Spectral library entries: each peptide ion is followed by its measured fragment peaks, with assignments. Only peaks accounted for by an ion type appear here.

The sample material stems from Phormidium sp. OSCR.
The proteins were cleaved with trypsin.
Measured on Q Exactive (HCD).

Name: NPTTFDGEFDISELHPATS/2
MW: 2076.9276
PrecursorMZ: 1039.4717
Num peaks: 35
169.097 335 internal PA
184.108 144 a2+
195.076 432 b2-NH3+
207.097 85 y2+
212.103 999 b2+
270.144 101 internal PAT
295.139 139 b3-H2O+
296.122 235 b3-NH3+
313.150 300 b3+
357.177 299 y4-H2O+
375.188 639 y4+
380.195 97 internal ELH
396.186 467 b4-H2O+
414.198 255 b4+
467.222 251 internal SELH
494.236 287 y5-H2O+
512.247 358 y5+
543.258 143 b5-H2O+
544.247 127 b5-NH3+
625.337 114 y6+
676.293 94 b6+
715.306 82 b7-H2O+
754.369 87 y7+
841.411 555 y8+
862.361 90 b8+
954.488 261 y9+
1069.525 131 y10+
1216.581 509 y11+
1402.654 494 y13+
1517.662 454 y14+
1664.745 300 y15+
1665.735 346 y15+ M+1
1703.743 120 b15+
1765.786 435 y16+
1866.864 128 y17+
Est. probability: 0.99

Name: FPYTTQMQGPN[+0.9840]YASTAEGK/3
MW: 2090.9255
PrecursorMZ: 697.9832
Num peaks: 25
147.113 279 y1+
186.123 125 y2-H2O+
204.134 370 y2+
245.128 100 b2+
270.109 97 internal GPN[+0.9840]
315.167 146 y3-H2O+
333.177 100 y3+
344.160 113 internal PYT-H2O
362.172 121 internal PYT
376.150 474 internal PN[+0.9840]Y
404.216 176 y4+
505.261 133 y5+
519.740 474 y10++
591.273 124 internal PYTTQ
592.292 611 y6+
663.330 999 y7+
720.333 155 b6-H2O+
738.346 444 b6+
826.394 347 y8+
869.387 163 b7+
941.419 580 y9+
1037.448 116 b9-NH3+
1038.473 325 y10+
1095.500 253 y11+
1134.502 98 b10-NH3+
Est. probability: 0.99

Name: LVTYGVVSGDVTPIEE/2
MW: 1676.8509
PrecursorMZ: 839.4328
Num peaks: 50
130.050 100 y1-H2O+
136.075 43 immonium Y
148.060 102 y1+
183.114 12 internal VT-H2O
183.149 580 internal PI-CO
185.165 89 a2+
199.107 27 internal TP
201.123 34 internal VT
211.144 421 internal PI
213.159 110 b2+
215.138 29 internal IE-CO
237.123 33 internal TY-CO
243.133 92 internal IE
256.166 24 internal GVV
259.092 996 y2-H2O+
265.117 31 internal TY
277.102 276 y2+
296.197 65 b3-H2O+
312.191 79 internal TPI
314.206 76 b3+
320.160 41 internal YGV
322.139 51 internal TYG
322.174 12 internal PIE-H2O
340.186 486 internal PIE
359.156 35 internal VSGD
373.171 14 internal GDVT
390.187 58 y3+
419.228 33 internal YGVV
421.208 82 internal VTYG
441.233 75 internal TPIE
459.259 31 b4-H2O+
469.228 99 y4-H2O+
477.270 13 b4+
487.238 999 y4+
516.281 114 b5-H2O+
534.292 73 b5+
605.364 61 a6+
615.349 194 b6-H2O+
633.359 207 b6+
704.435 12 a7+
714.419 61 b7-H2O+
732.430 80 b7+
801.446 30 b8-H2O+
819.456 32 b8+
973.498 40 b10-H2O+
991.506 92 b10+
1072.564 30 b11-H2O+
1090.575 44 b11+
1173.615 105 b12-H2O+
1191.631 51 b12+
Est. probability: 0.99